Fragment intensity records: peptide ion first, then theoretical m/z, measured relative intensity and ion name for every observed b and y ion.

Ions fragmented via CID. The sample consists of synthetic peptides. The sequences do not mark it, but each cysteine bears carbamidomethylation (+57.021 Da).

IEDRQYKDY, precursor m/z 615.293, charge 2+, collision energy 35
(524.757,1000) [b8 2+],
(494.230,340) [y7 2+],
(805.384,310) [b6],
(933.479,200) [b7],
(467.243,170) [b7 2+],
(436.717,80) [y6 2+],
(297.108,70) [y2],
(558.751,70) [y8 2+],
(642.321,70) [b5],
(425.203,60) [y3],
(987.453,60) [y7],
(872.426,50) [y6],
(243.134,40) [b2],
(358.161,30) [b3],
(514.262,30) [b4],
(588.266,30) [y4],
(1048.506,10) [b8],
(1116.496,10) [y8]

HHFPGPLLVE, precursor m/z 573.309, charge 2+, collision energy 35
(499.782,1000) [b9 2+],
(450.248,890) [b8 2+],
(899.489,270) [b8],
(393.706,120) [b7 2+],
(247.129,110) [y2],
(724.424,100) [y7],
(786.405,90) [b7],
(422.194,60) [b3],
(998.557,60) [b9],
(275.125,40) [b2],
(871.492,40) [y8],
(360.213,30) [y3],
(519.246,10) [b4]

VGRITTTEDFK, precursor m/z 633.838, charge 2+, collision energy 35
(973.495,1000) [b9],
(294.181,340) [y2],
(1120.563,160) [b10],
(858.468,130) [b8],
(487.251,70) [b9 2+],
(409.208,60) [y3],
(954.478,30) [y8],
(313.198,20) [b3],
(527.330,20) [b5],
(538.251,20) [y4],
(560.785,20) [b10 2+],
(584.304,20) [y10 2+],
(729.425,20) [b7],
(740.346,20) [y6],
(841.394,20) [y7],
(426.282,10) [b4],
(555.793,10) [y9 2+]

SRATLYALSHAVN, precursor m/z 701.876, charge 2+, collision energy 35
(586.315,1000) [b11 2+],
(635.849,800) [b12 2+],
(658.359,656) [y12 2+],
(987.526,367) [y9],
(874.442,333) [y8],
(876.494,311) [b8],
(550.796,267) [b10 2+],
(963.526,244) [b9],
(640.341,189) [y6],
(763.410,189) [b7],
(580.309,144) [y11 2+],
(529.309,133) [b5],
(527.257,122) [y5],
(692.373,122) [b6],
(544.790,100) [y10 2+],
(1159.611,89) [y11],
(440.225,78) [y4],
(1100.585,78) [b10],
(244.140,44) [b2],
(438.751,33) [b8 2+],
(482.267,33) [b9 2+],
(711.378,33) [y7],
(315.178,22) [b3],
(346.690,22) [b6 2+],
(382.208,22) [b7 2+],
(416.225,22) [b4],
(494.267,22) [y9 2+],
(1088.573,22) [y10],
(1171.622,22) [b11],
(356.193,11) [y7 2+]

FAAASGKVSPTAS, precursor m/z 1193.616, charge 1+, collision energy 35
(732.404,1000) [b8],
(819.436,970) [b9],
(1088.573,860) [b12],
(633.336,240) [b7],
(833.436,200) [y9],
(975.511,200) [y11],
(904.473,170) [y10],
(1017.536,150) [b11],
(746.404,140) [y8],
(689.383,80) [y7],
(505.241,70) [b6],
(916.489,50) [b10],
(448.219,40) [b5],
(375.187,30) [y4],
(462.219,20) [y5],
(1046.548,20) [y12]

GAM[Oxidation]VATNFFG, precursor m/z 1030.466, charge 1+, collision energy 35
(955.434,1000) [b9],
(808.366,720) [b8],
(661.297,110) [b7],
(755.372,90) [y7],
(547.254,80) [b6],
(902.408,80) [y8],
(446.207,60) [b5],
(656.304,60) [y6],
(585.267,50) [y5],
(973.445,30) [y9],
(484.219,10) [y4]

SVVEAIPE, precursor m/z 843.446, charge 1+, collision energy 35
(599.340,1000) [b6],
(486.256,220) [b5],
(415.219,10) [b4],
(696.393,10) [b7]

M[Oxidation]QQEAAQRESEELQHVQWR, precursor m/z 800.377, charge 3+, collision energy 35
(773.844,1000) [b13 2+],
(1062.515,1000) [y17 2+],
(725.384,769) [y5],
(998.485,731) [y16 2+],
(933.964,654) [y15 2+],
(588.325,539) [y4],
(853.443,539) [y6],
(898.445,423) [y14 2+],
(906.402,423) [b15 2+],
(955.937,385) [b16 2+],
(489.257,346) [y3],
(717.302,346) [b12 2+],
(1019.966,308) [b17 2+],
(862.927,192) [y13 2+],
(966.527,192) [y7],
(1113.006,154) [b18 2+],
(361.198,115) [y2],
(363.196,115) [y5 2+],
(483.767,115) [y7 2+],
(533.202,115) [b4],
(548.288,115) [y8 2+],
(656.326,115) [y10 2+],
(837.873,115) [b14 2+],
(1095.569,115) [y8],
(276.101,77) [b2],
(604.240,77) [b5],
(652.780,77) [b11 2+],
(1088.479,77) [b9],
(1304.554,77) [b11],
(1674.739,77) [b14],
(404.160,38) [b3],
(612.810,38) [y9 2+],
(720.847,38) [y11 2+],
(1224.612,38) [y9],
(1433.596,38) [b12]

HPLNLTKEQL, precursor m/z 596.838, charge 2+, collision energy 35
(528.308,1000) [y9 2+],
(958.557,920) [y8],
(235.119,690) [b2],
(531.291,330) [b9 2+],
(845.473,230) [y7],
(1055.609,190) [y9],
(517.298,110) [y4],
(575.330,110) [b5],
(467.261,90) [b8 2+],
(618.346,90) [y5],
(676.378,90) [b6],
(804.473,80) [b7],
(933.515,70) [b8],
(731.430,60) [y6],
(462.246,50) [b4],
(260.160,40) [y2],
(348.203,40) [b3],
(389.203,40) [y3],
(423.240,10) [y7 2+]

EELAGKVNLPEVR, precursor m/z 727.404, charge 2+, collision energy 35
(826.478,1000) [y7],
(500.235,720) [b5],
(598.362,550) [y11 2+],
(1011.595,550) [y9],
(274.187,410) [y2],
(954.525,350) [b9],
(541.819,220) [y10 2+],
(613.367,210) [y5],
(1082.632,210) [y10],
(662.883,200) [y12 2+],
(1180.621,190) [b11],
(506.301,140) [y9 2+],
(372.177,80) [b3],
(259.092,70) [b2],
(477.766,70) [b9 2+],
(628.330,60) [b6],
(841.441,60) [b8],
(443.214,40) [b4],
(1195.716,40) [y11],
(1279.689,40) [b12],
(403.230,20) [y3],
(1051.578,10) [b10]

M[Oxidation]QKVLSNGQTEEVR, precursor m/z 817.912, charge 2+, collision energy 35
(1132.559,1000) [y10],
(1019.475,783) [y9],
(1231.628,536) [y11],
(680.365,333) [y12 2+],
(1232.594,261) [b11],
(932.443,232) [y8],
(503.265,217) [b4],
(616.349,217) [b5],
(633.320,116) [y5],
(1359.723,116) [y12],
(404.196,101) [b3],
(274.187,87) [y2],
(552.279,87) [b10 2+],
(1002.504,87) [b9],
(1361.637,87) [b12],
(403.230,72) [y3],
(744.394,72) [y13 2+],
(276.101,58) [b2],
(532.273,58) [y4],
(761.379,58) [y6],
(703.381,43) [b6],
(1460.705,43) [b13],
(681.322,14) [b12 2+],
(730.856,14) [b13 2+],
(1103.551,14) [b10]

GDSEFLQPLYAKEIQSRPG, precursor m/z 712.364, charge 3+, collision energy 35
(874.394,1000) [b8],
(800.446,870) [y14 2+],
(743.904,690) [y13 2+],
(679.875,470) [y12 2+],
(649.283,410) [b6],
(982.018,210) [y17 2+],
(938.502,150) [y16 2+],
(777.341,110) [b7],
(631.349,100) [y11 2+],
(796.404,90) [b14 2+],
(544.284,80) [y5],
(574.807,70) [y10 2+],
(493.275,60) [y9 2+],
(536.199,60) [b5],
(329.193,30) [y3],
(389.130,30) [b4],
(675.340,30) [b12 2+],
(416.225,20) [y4],
(457.756,20) [y8 2+],
(657.368,20) [y6],
(739.862,20) [b13 2+],
(786.410,20) [y7],
(860.433,20) [b15 2+],
(987.478,20) [b9],
(1150.542,20) [b10],
(260.088,10) [b3]

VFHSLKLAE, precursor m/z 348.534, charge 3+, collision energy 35
(472.764,1000) [y8 2+],
(448.771,250) [b8 2+],
(330.700,100) [y6 2+],
(399.229,70) [y7 2+],
(148.060,60) [y1],
(460.277,60) [y4],
(384.203,40) [b3],
(660.393,40) [y6],
(219.098,30) [y2],
(413.253,30) [b7 2+],
(192.605,20) [b3 2+],
(236.121,20) [b4 2+],
(292.663,20) [b5 2+],
(332.182,10) [y3],
(573.361,10) [y5]